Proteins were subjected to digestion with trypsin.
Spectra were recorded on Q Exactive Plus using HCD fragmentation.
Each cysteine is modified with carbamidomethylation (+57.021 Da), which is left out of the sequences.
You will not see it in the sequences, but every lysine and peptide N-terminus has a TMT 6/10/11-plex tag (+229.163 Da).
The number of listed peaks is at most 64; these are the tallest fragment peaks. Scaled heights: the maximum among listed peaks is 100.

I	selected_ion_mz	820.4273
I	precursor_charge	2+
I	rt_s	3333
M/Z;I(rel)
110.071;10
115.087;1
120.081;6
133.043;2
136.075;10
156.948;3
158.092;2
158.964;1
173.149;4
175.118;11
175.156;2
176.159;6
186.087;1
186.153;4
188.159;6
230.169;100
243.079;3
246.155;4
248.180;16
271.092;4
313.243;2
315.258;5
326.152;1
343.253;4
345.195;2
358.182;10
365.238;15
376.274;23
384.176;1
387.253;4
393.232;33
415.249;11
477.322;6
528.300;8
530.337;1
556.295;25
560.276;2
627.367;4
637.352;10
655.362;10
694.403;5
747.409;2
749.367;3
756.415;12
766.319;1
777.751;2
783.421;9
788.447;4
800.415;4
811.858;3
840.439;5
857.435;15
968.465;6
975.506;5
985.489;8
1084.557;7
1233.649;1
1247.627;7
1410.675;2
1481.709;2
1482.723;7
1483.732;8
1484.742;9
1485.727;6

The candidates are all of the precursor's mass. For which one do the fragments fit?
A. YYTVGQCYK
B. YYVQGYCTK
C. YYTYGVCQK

B; YYVQGYCTK.

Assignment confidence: 0.99
Labelled peaks: 133.04 immonium C(cam), 136.08 immonium Y, 158.09 internal-QG-CO, 186.09 internal-QG, 230.17 intact tag, 365.24 a1, 376.27 y1, 393.23 b1, 477.32 y2, 528.30 a2, 556.30 b2, 627.37 a3, 637.35 y3, 655.36 b3, 783.42 b4, 800.42 y4, 840.44 b5, 857.44 y5, 968.47 y6-NH3, 985.49 y6, 1084.56 y7, 1247.63 y8